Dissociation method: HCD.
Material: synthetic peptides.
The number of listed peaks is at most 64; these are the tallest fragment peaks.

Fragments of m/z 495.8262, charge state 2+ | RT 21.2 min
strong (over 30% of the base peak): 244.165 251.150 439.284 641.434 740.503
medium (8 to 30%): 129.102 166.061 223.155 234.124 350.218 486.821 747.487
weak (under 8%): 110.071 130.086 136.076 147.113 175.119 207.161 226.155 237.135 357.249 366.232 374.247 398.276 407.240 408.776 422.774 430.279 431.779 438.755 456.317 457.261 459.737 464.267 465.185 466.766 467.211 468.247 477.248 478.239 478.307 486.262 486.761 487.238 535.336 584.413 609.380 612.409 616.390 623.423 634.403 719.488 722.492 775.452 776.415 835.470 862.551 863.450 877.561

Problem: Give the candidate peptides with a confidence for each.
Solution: IHVGKVLPK
Chance of being right: 99%

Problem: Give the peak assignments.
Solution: 740.503 y7, 439.284 y8 2+, 251.150 b2, 641.434 y6, 244.165 y2, 350.218 b3, 747.487 b7, 486.821 precursor-H2O 2+, 129.102 y1-H2O, 223.155 a2, 634.403 b6, 226.155 y2-H2O, 422.774 b8 2+, 147.113 y1, 357.249 y3, 616.390 b6-H2O, 398.276 int. GKVL, 535.336 b5, 237.135 int. HV, 456.317 y4, 719.488 a7, 877.561 y8, 374.247 b7 2+, 584.413 y5, 110.071 imm H, 407.240 b4, 130.086 y1-NH3

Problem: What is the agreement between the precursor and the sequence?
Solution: theoretical_mz=495.8266; error=-0.7 ppm.